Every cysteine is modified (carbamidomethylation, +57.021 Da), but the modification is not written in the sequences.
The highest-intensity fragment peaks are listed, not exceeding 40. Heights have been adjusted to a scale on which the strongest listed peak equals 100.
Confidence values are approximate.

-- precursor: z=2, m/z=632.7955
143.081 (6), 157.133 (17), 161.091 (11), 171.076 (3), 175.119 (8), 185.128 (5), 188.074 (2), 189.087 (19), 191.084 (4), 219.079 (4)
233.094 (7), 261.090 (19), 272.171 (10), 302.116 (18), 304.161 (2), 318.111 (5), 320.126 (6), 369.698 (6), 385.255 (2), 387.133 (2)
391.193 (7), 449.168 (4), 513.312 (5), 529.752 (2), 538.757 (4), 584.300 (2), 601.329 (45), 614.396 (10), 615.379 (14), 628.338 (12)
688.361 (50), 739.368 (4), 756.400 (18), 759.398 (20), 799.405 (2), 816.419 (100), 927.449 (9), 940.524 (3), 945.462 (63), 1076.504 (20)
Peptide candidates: {"TSMEGASPLSER": "secure"}
Mods: none; Mass error: -0.1 ppm; Explained intensity: 79%; Backbone bonds with an ion: 9 of 11; Source protein: Fanconi anemia group E protein (FANCE, Q9HB96); Species: Homo sapiens; Order taken from the database: T1-S2, P8-L9
Interpreted peaks:
- a2, 161.09
- b2-H2O, 171.08
- y1, 175.12
- b2, 189.09
- int(SM-CO), 191.08
- int(SM), 219.08
- int(ME-CO), 233.09
- int(ME), 261.09
- b3-H2O, 302.12
- y2, 304.16
- int(MEG), 318.11
- b3, 320.13
- y3, 391.19
- b4, 449.17
- y10-H2O++, 529.75
- y10++, 538.76
- y5-NH3, 584.30
- y5, 601.33
- y6, 688.36
- y7, 759.40
- y8, 816.42
- y9-H2O, 927.45
- y9, 945.46
- y10, 1076.50

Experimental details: Origin (species): Homo sapiens. Fragmentation was done with HCD.